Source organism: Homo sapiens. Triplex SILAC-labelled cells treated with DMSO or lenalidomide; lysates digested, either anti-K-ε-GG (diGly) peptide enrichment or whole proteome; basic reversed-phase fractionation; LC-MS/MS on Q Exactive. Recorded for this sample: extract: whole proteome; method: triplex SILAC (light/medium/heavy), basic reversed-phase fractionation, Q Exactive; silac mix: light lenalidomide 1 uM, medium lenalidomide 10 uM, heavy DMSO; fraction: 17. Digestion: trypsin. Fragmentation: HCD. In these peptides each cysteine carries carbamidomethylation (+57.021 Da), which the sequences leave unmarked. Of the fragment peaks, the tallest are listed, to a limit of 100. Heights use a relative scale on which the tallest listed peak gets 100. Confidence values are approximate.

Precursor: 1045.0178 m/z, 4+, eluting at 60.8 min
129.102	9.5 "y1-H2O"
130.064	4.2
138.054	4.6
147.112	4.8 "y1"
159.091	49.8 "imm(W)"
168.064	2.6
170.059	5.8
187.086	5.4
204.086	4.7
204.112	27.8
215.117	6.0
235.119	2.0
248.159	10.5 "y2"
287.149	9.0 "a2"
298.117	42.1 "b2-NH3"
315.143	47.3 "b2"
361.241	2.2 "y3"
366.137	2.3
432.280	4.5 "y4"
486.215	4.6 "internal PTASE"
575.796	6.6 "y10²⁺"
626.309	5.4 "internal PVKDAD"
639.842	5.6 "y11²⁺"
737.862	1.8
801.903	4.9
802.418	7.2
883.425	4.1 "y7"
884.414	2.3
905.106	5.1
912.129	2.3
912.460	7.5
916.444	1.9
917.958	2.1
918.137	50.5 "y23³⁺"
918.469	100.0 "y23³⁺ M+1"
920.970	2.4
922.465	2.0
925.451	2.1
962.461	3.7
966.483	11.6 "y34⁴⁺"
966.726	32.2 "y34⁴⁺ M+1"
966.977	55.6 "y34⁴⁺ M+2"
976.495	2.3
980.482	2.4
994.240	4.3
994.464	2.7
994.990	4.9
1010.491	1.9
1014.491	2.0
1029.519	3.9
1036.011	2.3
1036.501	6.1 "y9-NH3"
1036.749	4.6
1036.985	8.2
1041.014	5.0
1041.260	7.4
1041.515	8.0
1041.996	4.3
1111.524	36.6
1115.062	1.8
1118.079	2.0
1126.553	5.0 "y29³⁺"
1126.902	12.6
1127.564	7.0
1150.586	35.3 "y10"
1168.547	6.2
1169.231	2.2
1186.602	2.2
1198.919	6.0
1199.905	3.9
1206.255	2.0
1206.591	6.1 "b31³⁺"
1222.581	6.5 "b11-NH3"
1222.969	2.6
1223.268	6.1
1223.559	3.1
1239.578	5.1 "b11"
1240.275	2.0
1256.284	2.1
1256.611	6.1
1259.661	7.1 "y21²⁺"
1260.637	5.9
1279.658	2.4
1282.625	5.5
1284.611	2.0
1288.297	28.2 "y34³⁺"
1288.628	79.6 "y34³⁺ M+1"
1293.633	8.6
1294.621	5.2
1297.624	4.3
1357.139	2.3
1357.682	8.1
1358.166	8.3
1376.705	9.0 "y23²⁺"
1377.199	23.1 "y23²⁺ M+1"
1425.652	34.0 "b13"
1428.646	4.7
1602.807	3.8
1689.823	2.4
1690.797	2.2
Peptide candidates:
- WQPTASEPVKDADPHFHHFLLSQTEKPAVCYQAITK 90%
Modified residues: only the fixed ones
Chemical formula: C190H282N50O55S
Precursor error: -2.5 ppm
Matched intensity: 67%
Protein: Cytokine-like nuclear factor N-PAC (GLYR1, Q49A26)
Residues: 202-237
Species: Homo sapiens
Order taken from the database: W1-Q2, P3-E7, P8-D11, A12-D13, P14-H15, F16-E25, P27-V29, C30-Y31